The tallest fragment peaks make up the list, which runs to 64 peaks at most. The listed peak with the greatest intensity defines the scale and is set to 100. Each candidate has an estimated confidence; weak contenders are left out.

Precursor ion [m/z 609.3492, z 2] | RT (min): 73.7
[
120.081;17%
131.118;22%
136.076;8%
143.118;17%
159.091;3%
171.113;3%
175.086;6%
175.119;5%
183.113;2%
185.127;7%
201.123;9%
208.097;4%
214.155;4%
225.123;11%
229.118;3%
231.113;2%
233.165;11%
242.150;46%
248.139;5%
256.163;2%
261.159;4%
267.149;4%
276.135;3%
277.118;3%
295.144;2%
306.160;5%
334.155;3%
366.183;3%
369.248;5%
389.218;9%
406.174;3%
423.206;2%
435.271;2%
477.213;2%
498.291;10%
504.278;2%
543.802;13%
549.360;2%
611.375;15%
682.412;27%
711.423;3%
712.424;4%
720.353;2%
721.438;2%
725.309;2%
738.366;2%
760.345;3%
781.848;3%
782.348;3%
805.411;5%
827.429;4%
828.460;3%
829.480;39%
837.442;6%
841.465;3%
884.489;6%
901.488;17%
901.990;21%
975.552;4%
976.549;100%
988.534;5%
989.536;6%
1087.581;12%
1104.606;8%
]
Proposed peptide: IQFFAIEIAR(+10)
Estimated confidence: near certain, 99%
Modified residues: a heavy SILAC label on R10 | Calculated monoisotopic mass: 1216.6844 Da | Precursor error: -0.4 ppm | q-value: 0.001 | Protein match: Protein PBDC1 (PBDC1, Q9BVG4) | Residues: 140-149 | Neutral mass: 1216.684 Da
Labelled peaks: y1 at 185.13, y2 at 256.16, y3 at 369.25, y4 at 498.29, y5 at 611.38, y6 at 682.41, y7 at 829.48, y8 at 976.55, y9 at 1104.61, b2 at 242.15, b3 at 389.22, y9-NH3 at 1087.58, y9-H2O++ at 543.80, b2-NH3 at 225.12, a2 at 214.16, QF-CO internal at 248.14, FF-CO internal at 267.15, QF internal at 276.14, FF internal at 295.14, FFA internal at 366.18, QFF internal at 423.21, F immonium at 120.08

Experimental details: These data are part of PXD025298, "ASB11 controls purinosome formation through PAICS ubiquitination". The material is from Homo sapiens. Sample conditions: material: kidney cells; treatment: proteasome inhibitor MG132; dose: 1 mM; time: 16 hours; medium: SILAC DMEM with 10% dialyzed fetal bovine serum; extract: K-ε-GG ubiquitin remnant peptide enrichment; method: SILAC (heavy Arg10/Lys6 vs light), Orbitrap Elite; silac mix: ASB11 overexpression (heavy) vs empty vector (light). For digestion, trypsin was used. These are HCD spectra.